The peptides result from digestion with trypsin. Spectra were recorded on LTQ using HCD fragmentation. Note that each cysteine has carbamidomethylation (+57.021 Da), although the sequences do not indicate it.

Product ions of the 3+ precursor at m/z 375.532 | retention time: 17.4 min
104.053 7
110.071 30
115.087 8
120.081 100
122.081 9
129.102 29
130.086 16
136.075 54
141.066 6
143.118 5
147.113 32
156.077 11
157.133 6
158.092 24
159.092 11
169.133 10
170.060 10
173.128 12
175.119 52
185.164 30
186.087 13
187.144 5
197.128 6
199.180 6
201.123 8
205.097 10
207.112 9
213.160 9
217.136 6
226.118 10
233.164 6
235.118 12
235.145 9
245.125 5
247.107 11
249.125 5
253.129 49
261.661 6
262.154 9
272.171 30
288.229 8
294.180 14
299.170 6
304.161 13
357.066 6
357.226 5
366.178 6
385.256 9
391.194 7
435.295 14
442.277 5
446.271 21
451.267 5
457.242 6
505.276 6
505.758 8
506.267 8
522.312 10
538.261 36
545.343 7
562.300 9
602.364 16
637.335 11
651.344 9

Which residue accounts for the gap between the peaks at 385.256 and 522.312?
The observed gap, 137.056, agrees with the residue mass of histidine (H), 137.059.

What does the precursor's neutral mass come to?
Neutral mass = 3 × (m/z − 1.00728) = 1123.574 Da.

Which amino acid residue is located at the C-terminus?
Arginine (R)

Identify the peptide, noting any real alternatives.
PQYVDHIPR
Confidence: 0.98

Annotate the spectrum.
175.119 = y(1); 272.171 = y(2); 385.256 = y(3); 522.312 = y(4); 261.661 = y(4)++; 637.335 = y(5); 226.118 = b(2); 158.092 = y(1)-NH3; 505.758 = y(8)-NH3++; 366.178 = int DHI; 391.194 = int QYV; 110.071 = imm. H; 136.075 = imm. Y

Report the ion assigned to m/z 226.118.
The ion at m/z 226.118 is b(2), corresponding to the first 2 residues (PQ), charge 1+.

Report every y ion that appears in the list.
y1, y2, y3, y4 and y5.

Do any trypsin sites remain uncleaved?
No site was missed.

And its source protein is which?
ABC transporter E family member 2 (ABCE2, Q8LPJ4), residues 170 to 178.